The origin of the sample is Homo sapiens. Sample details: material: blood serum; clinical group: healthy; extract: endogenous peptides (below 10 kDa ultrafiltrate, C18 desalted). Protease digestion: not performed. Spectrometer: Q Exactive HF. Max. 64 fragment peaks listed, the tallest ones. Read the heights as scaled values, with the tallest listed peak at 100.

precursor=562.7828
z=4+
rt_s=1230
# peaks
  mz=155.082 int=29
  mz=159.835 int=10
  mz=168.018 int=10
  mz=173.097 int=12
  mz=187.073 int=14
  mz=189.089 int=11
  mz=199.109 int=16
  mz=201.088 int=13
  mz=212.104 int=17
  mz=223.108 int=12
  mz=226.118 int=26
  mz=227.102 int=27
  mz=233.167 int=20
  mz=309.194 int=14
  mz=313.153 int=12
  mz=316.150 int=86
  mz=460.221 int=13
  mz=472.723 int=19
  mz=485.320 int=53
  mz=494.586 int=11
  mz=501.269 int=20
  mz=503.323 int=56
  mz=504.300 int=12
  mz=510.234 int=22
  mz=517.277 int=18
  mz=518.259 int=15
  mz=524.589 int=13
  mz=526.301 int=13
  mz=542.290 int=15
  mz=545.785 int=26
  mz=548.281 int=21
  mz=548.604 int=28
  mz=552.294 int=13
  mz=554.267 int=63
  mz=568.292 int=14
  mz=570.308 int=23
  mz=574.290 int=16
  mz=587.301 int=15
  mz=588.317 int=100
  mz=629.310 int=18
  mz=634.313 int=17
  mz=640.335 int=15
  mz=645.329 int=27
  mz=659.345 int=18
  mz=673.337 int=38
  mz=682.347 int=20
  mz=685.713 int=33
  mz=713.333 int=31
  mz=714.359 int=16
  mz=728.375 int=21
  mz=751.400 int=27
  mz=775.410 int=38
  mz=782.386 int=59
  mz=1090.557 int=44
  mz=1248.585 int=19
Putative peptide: KFSPGAPGGSGSQPNQKLGHPEA 90%
Share of listed intensity explained: 48%
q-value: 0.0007
Protein match: Zyxin (ZYX, Q15942)
Taxon: Homo sapiens
Observed mass: 2247.102 Da
Residues the ladder does not order: K1-S3, P4-G5, G8-Q13, P14-Q16, K17-L18, P21-A23
Peak labels:
155.08  internal PG
173.10  b3-H2O^2
201.09  y2-H2O
212.10  internal PN
226.12  internal QP
227.10  y4^2
313.15  internal SQP
316.15  y3
510.23  y5
517.28  b5
545.79  y10^2
554.27  y17^3
570.31  b6-H2O
588.32  b6
629.31  y20^3
673.34  y13-NH3^2
751.40  y7
782.39  y16^2
1090.56  y10